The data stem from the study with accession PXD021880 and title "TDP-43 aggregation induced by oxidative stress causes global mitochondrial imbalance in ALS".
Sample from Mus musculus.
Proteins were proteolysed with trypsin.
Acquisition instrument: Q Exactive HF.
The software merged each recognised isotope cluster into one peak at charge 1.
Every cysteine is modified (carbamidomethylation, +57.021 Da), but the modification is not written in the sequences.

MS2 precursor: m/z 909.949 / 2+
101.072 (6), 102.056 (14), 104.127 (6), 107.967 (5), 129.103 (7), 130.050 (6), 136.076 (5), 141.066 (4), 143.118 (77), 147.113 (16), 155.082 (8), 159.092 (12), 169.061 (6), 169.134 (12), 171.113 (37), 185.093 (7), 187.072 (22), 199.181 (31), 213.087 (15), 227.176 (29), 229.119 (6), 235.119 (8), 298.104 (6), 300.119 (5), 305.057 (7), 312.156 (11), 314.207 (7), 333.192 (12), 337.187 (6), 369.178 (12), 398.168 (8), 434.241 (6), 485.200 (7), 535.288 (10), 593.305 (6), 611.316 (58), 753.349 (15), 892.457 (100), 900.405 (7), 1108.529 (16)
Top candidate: LLSPDGQSEPPYTTWK
Conf.: secure, 99%
Calculated monoisotopic mass: 1817.8836 Da
Backbone bonds with an ion: 8 of 15
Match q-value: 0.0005
Precursor neutral mass: 1817.883 Da
Order not shown by the fragments: P4-Q7, S8-E9, P10-Y12
Annotation: immonium Q (101.072), immonium E (102.056), y1-H2O+ (129.103), immonium Y (136.076), y1+ (147.113), immonium W (159.092), internal SP (185.093), a2+ (199.181), internal PD (213.087), b2+ (227.176), internal SPD (300.119), b3+ (314.207), y2+ (333.192), internal PDGQ (398.168), y3+ (434.241), internal PDGQS (485.200), y4+ (535.288), y13++ (753.349), y7+ (892.457), y9+ (1108.529)